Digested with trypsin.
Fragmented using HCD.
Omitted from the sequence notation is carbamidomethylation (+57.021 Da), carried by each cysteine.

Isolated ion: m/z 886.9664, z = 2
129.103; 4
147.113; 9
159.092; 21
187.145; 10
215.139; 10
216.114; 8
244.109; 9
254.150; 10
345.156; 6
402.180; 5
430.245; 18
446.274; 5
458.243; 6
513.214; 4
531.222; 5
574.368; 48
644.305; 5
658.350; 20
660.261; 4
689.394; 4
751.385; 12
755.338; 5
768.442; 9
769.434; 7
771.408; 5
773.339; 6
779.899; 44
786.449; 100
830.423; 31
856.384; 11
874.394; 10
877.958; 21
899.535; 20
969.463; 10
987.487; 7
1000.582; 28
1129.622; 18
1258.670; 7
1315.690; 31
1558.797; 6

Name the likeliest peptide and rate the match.
ITGWGEETLPDGRTLK (99%)

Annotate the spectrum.
- 147.113: y1
- 574.368: y5
- 689.394: y6
- 786.449: y7
- 899.535: y8
- 1000.582: y9
- 1129.622: y10
- 1258.670: y11
- 1315.690: y12
- 658.350: y12^2+
- 751.385: y13^2+
- 1558.797: y14
- 779.899: y14^2+
- 830.423: y15^2+
- 215.139: b2
- 458.243: b4
- 644.305: b6
- 773.339: b7
- 874.394: b8
- 987.487: b9
- 129.103: y1-18
- 768.442: y7-18
- 254.150: b3-18
- 755.338: b7-18
- 856.384: b8-18
- 969.463: b9-18
- 187.145: a2
- 430.245: a4
- 877.958: precursor-18^2+
- 216.114: internal GW-28
- 244.109: internal GW
- 345.156: internal TGW
- 402.180: internal TGWG
- 159.092: Imm-W

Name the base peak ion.
Ion: y7. m/z: 786.449. Corresponds to the last 7 residues (PDGRTLK), charge 1+.

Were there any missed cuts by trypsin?
1, C-terminal to R13.

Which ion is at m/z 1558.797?
m/z 1558.797: y14, the last 14 residues (GWGEETLPDGRTLK), charge 1+.